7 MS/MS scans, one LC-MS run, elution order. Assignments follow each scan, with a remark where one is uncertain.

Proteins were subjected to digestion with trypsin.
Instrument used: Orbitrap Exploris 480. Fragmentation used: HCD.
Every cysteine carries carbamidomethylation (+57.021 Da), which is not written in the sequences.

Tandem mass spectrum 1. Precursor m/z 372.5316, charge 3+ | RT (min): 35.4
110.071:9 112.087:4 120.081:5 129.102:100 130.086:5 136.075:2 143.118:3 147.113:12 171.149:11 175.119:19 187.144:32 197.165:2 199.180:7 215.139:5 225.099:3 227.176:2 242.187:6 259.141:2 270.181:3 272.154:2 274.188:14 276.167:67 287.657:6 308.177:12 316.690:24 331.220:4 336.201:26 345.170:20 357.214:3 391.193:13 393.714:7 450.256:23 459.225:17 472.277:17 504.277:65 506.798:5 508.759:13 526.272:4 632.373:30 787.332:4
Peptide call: VVLDDRNER (very likely)
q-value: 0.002 | Residues whose order the peaks leave open: L3-D4, R6-E8
Peak labels: 345.17 -> y5++ | 175.12 -> y1+ | 459.23 -> y7++ | 508.76 -> y8++ | 171.15 -> a2+ | 287.66 -> y4++ | 787.33 -> y6-NH3+ | 112.09 -> imm(R-NH3)

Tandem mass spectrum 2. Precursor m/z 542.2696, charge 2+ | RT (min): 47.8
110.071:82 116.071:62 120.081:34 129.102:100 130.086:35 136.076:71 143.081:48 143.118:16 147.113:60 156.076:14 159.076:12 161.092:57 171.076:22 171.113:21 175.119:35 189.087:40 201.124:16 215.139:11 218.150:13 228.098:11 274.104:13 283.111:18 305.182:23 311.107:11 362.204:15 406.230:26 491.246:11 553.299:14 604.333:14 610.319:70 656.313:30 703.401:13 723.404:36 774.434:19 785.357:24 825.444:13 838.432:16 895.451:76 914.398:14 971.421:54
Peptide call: STGDLGFTSAK (near certain)
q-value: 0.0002 | Residues whose order the peaks leave open: S1-T2
Peak labels: 129.10 -> y1-H2O+ | 895.45 -> y9+ | 610.32 -> y6+ | 147.11 -> y1+ | 161.09 -> a2+ | 189.09 -> b2+ | 723.40 -> y7+ | 130.09 -> y1-NH3+ | 120.08 -> imm(F) | 406.23 -> y4+ | 305.18 -> y3+ | 171.08 -> b2-H2O+ | 171.11 -> int LG | 201.12 -> y2-NH3+ | 143.12 -> int LG-CO | 838.43 -> y8+ | 362.20 -> y7++ | 553.30 -> y5+ | 218.15 -> y2+ | 274.10 -> int TGD | 159.08 -> int TG | 228.10 -> b3-H2O+

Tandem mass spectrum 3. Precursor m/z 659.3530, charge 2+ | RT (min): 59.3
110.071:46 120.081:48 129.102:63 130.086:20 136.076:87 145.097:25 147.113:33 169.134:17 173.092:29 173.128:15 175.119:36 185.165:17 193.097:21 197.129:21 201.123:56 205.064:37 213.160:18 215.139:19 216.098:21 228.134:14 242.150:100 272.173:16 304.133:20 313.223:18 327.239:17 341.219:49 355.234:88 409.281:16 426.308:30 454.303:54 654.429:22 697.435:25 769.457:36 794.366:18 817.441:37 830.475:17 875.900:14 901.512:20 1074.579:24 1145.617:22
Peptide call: TAAGSISLEEALR (long shot); or TAAGSLSLEEALR (long shot)
Leucine and isoleucine cannot be told apart here.
Peak labels, assuming the first: 817.44 -> y7+ | 175.12 -> y1+ | 173.09 -> b2+ | 145.10 -> a2+ | 1074.58 -> y10+ | 1145.62 -> y11+

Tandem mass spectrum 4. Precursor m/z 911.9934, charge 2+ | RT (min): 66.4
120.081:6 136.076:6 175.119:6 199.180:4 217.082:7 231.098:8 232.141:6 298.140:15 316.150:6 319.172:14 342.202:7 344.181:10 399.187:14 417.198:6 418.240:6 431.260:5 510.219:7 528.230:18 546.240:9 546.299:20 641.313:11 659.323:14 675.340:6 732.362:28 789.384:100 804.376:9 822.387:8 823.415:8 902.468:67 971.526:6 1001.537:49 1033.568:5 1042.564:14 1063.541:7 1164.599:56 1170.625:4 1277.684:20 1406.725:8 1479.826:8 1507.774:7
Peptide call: GGQTPLNIAAQLQEAGVR (toss-up)
Peak labels: 1042.56 -> y10+ | 1479.83 -> y14+ | 175.12 -> y1+ | 971.53 -> y9+

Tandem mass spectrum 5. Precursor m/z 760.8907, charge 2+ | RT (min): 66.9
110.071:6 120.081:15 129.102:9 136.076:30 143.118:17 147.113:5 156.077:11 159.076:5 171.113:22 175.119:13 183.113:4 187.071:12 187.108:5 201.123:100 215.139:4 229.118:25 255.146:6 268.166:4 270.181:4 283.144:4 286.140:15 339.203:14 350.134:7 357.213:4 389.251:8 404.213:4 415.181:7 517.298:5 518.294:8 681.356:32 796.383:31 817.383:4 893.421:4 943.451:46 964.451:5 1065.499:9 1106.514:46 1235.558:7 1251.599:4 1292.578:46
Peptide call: AVVSVTFDNSFVVH (near certain)
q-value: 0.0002 | Residues whose order the peaks leave open: A1-V2, D8-V12
Peak labels: 171.11 -> b2+ | 143.12 -> a2+ | 120.08 -> imm(F) | 339.20 -> b4-H2O+ | 156.08 -> y1+ | 1065.50 -> y9+ | 255.15 -> y2+ | 110.07 -> imm(H) | 964.45 -> y8+ | 270.18 -> b3+ | 817.38 -> y7+ | 1251.60 -> y11+ | 357.21 -> b4+

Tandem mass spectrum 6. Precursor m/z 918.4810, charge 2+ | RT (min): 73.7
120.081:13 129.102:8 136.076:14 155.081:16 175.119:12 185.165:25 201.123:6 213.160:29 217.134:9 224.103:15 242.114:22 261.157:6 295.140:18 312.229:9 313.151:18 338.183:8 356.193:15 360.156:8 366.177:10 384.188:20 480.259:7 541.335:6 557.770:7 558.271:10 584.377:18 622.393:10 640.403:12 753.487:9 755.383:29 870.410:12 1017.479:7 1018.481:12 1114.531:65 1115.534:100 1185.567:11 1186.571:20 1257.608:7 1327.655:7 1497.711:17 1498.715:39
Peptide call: GAASNFDTDLFLPIINK (toss-up); or LQNQTFRENAAAGIFR (long shot)
More than one sequence is compatible with the scan.
Peak labels, assuming the first: 584.38 -> y5+ | 120.08 -> imm(F) | 129.10 -> y1-H2O+ | 261.16 -> y2+

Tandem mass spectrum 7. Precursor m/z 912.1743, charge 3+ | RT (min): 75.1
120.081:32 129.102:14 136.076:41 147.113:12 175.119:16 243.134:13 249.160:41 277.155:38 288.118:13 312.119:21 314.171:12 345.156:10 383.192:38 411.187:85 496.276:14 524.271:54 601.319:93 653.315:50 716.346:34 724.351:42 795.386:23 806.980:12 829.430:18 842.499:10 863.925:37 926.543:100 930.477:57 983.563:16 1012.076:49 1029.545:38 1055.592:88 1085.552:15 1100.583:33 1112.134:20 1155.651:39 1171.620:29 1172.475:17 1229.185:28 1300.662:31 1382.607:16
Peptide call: LYFSLSGNPAAAVVNYELLVRPALR via the M+1 peak (very likely)
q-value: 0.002 | Residues whose order the peaks leave open: L1-Y2, P9-A10, A12-L24
Peak labels: 926.54 -> y17++ | 1055.59 -> y20++ | 1012.08 -> y19++ | 136.08 -> imm(Y) | 249.16 -> a2+ | 1155.65 -> y22++ | 277.16 -> b2+ | 120.08 -> imm(F) | 1229.19 -> y23++ | 1112.13 -> y21++ | 175.12 -> y1+ | 983.56 -> y18++ | 806.98 -> y14++ | 842.50 -> y15++